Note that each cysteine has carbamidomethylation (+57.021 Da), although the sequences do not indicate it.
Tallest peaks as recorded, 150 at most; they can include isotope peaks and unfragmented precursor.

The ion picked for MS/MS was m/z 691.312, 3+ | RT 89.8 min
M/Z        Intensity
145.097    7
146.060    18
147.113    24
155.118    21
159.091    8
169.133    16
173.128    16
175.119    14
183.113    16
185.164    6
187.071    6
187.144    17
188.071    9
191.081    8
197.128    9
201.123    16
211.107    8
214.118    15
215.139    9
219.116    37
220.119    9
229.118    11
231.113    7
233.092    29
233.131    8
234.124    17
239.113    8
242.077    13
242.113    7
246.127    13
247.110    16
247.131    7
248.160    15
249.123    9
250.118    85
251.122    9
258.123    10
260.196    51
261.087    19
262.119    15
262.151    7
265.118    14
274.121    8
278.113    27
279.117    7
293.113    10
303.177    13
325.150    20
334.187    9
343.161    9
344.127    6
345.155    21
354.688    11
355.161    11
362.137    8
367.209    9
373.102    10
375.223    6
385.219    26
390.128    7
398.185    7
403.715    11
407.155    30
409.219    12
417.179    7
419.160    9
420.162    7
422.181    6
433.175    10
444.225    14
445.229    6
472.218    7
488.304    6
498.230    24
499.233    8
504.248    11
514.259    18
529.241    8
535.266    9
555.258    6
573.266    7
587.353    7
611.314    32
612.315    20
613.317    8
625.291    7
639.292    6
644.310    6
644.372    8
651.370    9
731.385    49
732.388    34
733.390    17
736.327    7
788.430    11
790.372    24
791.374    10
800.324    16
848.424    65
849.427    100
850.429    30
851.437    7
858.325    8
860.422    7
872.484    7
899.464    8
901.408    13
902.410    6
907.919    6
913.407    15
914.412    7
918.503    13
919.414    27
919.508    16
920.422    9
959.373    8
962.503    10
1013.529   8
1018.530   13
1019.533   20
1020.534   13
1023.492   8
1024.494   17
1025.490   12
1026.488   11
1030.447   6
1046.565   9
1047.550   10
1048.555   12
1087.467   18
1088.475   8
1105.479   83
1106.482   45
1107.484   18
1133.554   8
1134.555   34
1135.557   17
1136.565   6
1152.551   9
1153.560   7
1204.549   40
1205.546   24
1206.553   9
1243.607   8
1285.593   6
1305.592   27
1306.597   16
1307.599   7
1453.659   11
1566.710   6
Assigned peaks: y1 = 147.113, y2 = 248.160, y4-NH3(2+) = 249.123, a2 = 250.118, a2 M+1 = 251.122, b2-NH3 = 261.087, b2 = 278.113, b2 M+1 = 279.117, internal EVN-H2O = 325.150, internal EVN = 343.161, y3-H2O = 367.209, y3 = 385.219, b3-NH3 = 390.128, b3 = 407.155, y4 = 514.259, y5-H2O = 625.291, y6 = 790.372, y6 M+1 = 791.374, y7-H2O = 901.408, y7-H2O M+1 = 902.410, y7 = 919.414, y7 M+1 = 920.422, y8-H2O = 1030.447, y9-H2O = 1087.467, y9-H2O M+1 = 1088.475, y9 = 1105.479, y9 M+1 = 1106.482, y9 M+2 = 1107.484, y10 = 1204.549, y10 M+1 = 1205.546, y10 M+2 = 1206.553, y11 = 1305.592, y11 M+1 = 1306.597, y11 M+2 = 1307.599, y13 = 1566.710
Candidates, best first:
1) NYEVNFTVGEEFEEHTK: 0.99
Mods: none
Explained intensity: 31%
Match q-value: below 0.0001
Protein's organism: Dicentrarchus labrax

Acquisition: The sample was prepared from Dicentrarchus labrax. Sample conditions: material: liver; time: 85 days of feeding. Protein cleavage by trypsin. Source instrument: Q Exactive.